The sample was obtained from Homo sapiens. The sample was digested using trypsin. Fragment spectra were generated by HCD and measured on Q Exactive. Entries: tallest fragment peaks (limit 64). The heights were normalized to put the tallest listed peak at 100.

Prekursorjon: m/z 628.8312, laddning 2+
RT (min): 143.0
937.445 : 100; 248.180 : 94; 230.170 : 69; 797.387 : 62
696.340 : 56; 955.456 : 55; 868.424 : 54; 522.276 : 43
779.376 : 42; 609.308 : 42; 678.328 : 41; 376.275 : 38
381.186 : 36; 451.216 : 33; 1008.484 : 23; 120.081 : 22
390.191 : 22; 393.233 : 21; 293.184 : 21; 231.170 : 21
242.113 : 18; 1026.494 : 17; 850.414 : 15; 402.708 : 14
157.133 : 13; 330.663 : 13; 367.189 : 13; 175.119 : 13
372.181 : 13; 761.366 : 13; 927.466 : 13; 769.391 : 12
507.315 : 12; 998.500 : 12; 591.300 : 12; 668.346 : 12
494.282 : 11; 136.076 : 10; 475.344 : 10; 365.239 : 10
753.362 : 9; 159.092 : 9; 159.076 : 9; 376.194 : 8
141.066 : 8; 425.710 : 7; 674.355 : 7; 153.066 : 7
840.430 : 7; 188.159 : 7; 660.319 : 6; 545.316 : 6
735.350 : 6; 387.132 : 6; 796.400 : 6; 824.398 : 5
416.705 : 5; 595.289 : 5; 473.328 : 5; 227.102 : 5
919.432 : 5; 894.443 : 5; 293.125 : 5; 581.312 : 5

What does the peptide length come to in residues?
Peptide length = 10 residues.

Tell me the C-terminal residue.
V (valine).

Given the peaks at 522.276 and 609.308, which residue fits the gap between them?
Here the gap is 87.032, a match for serine (S) with its residue mass of 87.032.

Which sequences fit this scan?
[+229.1629]-YESSTASALV [high, 99%]

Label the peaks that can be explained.
immonium Y 136.076; internal AS-H2O 141.066; internal AS 159.076; whole tag 230.170; y_2 231.170; a_1 365.239; b_1 393.233; a_2 494.282; b_2 522.276; a_3 581.312; b_3-H2O 591.300; b_3 609.308; a_4 668.346; b_4-H2O 678.328; b_4 696.340; a_5 769.391; b_5-H2O 779.376; b_5 797.387; a_6 840.430; b_6-H2O 850.414; b_6 868.424; a_7 927.466; b_7-H2O 937.445; b_7 955.456; a_8 998.500; b_8-H2O 1008.484; b_8 1026.494